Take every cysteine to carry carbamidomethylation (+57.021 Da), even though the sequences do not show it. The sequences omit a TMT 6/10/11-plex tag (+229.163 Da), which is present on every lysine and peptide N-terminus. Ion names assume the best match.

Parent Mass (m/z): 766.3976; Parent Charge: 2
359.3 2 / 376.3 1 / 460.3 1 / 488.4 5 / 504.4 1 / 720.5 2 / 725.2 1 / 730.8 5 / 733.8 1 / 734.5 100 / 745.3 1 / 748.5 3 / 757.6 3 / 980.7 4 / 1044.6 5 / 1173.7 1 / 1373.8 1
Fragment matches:
376.3 y1
1044.6 y7
1173.7 y8
488.4 b2
748.5 b4
460.3 a2
757.6 parent-18^2
Peptide matches:
1. EEPYFGM[+15.9949]GK | 0.90
Modified residues: oxidation on M7 | Molecular formula: C64[13C]8H108N12[15N]2O20S | Calculated mass: 1530.7794 Da | Backbone bonds with an ion: 4 of 8 | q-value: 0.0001 | Protein: Alpha-ketoglutarate-dependent dioxygenase FTO (FTO, Q9C0B1) | Position in protein: 217-225

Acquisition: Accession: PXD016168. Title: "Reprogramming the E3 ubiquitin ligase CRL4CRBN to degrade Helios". The sample derives from Homo sapiens. Experimental condition: run type: fraction series; strain: Jurkat; material: cells; health: T-cell acute lymphoblastic leukemia cell line; time: 4 hours; tmt channels: vehicle (DMSO) x3, ALV1 1 µM, ALV2 1 µM; fraction: 17. Enzyme used for proteolysis: trypsin. The measurements used Orbitrap Fusion Lumos as the mass spectrometer and CID for fragmentation. MS2 resolution: low (0.5 m/z tolerance).